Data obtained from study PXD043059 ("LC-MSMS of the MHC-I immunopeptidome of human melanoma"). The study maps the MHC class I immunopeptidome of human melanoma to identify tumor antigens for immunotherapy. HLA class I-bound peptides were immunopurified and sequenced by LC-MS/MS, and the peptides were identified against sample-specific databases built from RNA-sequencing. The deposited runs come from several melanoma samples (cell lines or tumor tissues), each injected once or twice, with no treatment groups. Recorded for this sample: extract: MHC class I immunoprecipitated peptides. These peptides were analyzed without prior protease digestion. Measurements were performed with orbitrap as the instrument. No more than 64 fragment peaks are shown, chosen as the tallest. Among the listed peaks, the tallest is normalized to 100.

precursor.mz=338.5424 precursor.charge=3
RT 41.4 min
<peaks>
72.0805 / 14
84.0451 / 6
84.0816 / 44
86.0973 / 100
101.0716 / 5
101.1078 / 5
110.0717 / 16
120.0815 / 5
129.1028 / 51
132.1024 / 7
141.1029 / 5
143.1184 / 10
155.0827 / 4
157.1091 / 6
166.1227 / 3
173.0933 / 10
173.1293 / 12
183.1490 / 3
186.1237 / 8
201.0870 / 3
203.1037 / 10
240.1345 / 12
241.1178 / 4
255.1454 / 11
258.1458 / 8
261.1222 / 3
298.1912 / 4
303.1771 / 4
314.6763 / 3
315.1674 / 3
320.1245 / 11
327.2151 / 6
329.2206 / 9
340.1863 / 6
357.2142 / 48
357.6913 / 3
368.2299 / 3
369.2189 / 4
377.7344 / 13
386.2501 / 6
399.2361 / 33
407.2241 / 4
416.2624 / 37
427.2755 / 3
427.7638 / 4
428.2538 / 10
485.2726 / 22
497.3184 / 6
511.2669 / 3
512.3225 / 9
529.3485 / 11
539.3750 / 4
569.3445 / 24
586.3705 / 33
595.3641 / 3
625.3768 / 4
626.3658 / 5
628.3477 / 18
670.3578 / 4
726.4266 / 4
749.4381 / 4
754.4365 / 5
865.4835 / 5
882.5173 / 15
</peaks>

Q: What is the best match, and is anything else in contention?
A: KEVAGLRQL (99%)

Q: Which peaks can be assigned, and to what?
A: 132.1024: y1, 416.2624: y3, 529.3485: y4, 586.3705: y5, 258.1458: b2, 357.2142: b3, 428.2538: b4, 485.2726: b5, 377.7344: b7^2+, 882.5173: b8, 399.2361: y3-17, 512.3225: y4-17, 569.3445: y5-17, 240.1345: b2-18, 241.1178: b2-17, 340.1863: b3-17, 369.2189: b7-17^2+, 865.4835: b8-17, 101.1078: a1, 329.2206: a3, 327.2151: GLR internal, 72.0805: immonium V, 84.0451: immonium E-18, 84.0816: immonium K-17, 86.0973: immonium L/I, 101.0716: immonium Q